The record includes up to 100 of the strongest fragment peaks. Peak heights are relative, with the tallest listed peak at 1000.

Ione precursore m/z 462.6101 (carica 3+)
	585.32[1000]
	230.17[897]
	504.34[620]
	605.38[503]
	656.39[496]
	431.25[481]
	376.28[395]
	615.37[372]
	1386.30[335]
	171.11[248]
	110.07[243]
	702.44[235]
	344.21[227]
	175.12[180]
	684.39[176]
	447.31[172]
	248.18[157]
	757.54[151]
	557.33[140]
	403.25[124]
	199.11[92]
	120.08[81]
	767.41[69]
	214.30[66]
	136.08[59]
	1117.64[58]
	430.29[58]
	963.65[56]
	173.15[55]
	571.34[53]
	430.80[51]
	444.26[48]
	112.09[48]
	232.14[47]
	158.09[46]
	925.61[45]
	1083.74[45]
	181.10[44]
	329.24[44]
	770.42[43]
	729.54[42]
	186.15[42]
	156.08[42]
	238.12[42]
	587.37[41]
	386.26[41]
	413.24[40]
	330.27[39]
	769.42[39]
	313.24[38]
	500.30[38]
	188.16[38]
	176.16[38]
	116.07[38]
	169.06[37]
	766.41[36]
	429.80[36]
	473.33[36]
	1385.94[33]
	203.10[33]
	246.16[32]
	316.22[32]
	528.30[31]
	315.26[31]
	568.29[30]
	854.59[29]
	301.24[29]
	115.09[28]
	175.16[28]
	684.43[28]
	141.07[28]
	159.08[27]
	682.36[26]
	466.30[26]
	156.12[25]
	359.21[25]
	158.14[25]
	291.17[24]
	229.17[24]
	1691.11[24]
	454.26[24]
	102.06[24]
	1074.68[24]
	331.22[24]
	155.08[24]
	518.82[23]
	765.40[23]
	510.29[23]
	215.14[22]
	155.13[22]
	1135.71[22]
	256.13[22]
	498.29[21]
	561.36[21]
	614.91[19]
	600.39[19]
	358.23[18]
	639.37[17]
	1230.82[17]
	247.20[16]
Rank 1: [TMT6plex]-NSPGVPTGAK[TMT6plex]
P(correct): 99%
Molecular formula: C55[13C]8H106N14[15N]2O18
Backbone bonds with an ion: 9 of 9
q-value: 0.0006
From protein: Golgin subfamily A member 2 (GOLGA2, Q08379)
Measured neutral mass: 1384.808 Da
Order not fixed by the main ion series: none
Fragment assignments: 376.28: y1; 447.31: y2; 504.34: y3; 605.38: y4; 702.44: y5; 344.21: b1; 431.25: b2; 528.30: b3; 585.32: b4; 684.39: b5; 430.29: y2-NH3; 587.37: y4-H2O; 684.43: y5-H2O; 413.24: b2-H2O; 510.29: b3-H2O; 568.29: b4-NH3; 316.22: a1; 403.25: a2; 500.30: a3; 557.33: a4; 656.39: a5; 141.07: internal TG-H2O; 155.08: internal PG; 159.08: internal TG; 171.11: internal PT-CO; 181.10: internal PT-H2O; 199.11: internal PT; 238.12: internal PTG-H2O; 256.13: internal PTG; 230.17: intact tag

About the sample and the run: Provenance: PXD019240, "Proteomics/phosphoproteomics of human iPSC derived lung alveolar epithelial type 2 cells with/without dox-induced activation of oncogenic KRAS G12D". This sample is of Homo sapiens origin. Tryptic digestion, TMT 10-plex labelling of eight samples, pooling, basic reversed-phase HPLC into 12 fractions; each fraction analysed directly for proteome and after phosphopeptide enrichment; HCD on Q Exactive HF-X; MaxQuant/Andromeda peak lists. Conditions of this sample: strain: iPSC line with NKX2-1 GFP and SFTPC tdTomato reporters; material: iPSC-derived alveolar epithelial type 2 cells; genotype: doxycycline-inducible KRAS G12D in AAVS1; extract: whole proteome; tmt mix: doxycycline vs vehicle. Proteolytic enzyme: trypsin. The measurements were made on Q Exactive HF-X. Processing: isotope clusters collapsed and converted to charge 1; other peaks left as measured.